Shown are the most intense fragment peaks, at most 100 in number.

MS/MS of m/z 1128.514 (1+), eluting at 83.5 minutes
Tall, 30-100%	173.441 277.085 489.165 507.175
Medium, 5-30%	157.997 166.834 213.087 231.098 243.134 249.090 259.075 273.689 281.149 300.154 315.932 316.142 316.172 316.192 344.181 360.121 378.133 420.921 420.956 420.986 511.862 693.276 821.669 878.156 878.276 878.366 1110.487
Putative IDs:
- M[+15.9949]ETEILDYV, 99%
Calculated monoisotopic mass: 1127.5056 Da
Neutral mass: 1127.507 Da
Order not shown by the fragments: M1-E2, I5-D7, Y8-V9
Labelled peaks:
ion	m/z
b2	277.085
b4	507.175
b4-H2O	489.165
b3	378.133
b2-CH4SO	213.087
internal ET	231.098
internal TEI	344.181
p-H2O	1110.487
a2	249.090
internal EI	243.134
y2	281.149

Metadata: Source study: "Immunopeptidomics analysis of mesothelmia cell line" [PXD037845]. The analysed material came from Homo sapiens. These are peptides measured without any protease digest. The mass spectrometer used for acquisition was Orbitrap Fusion.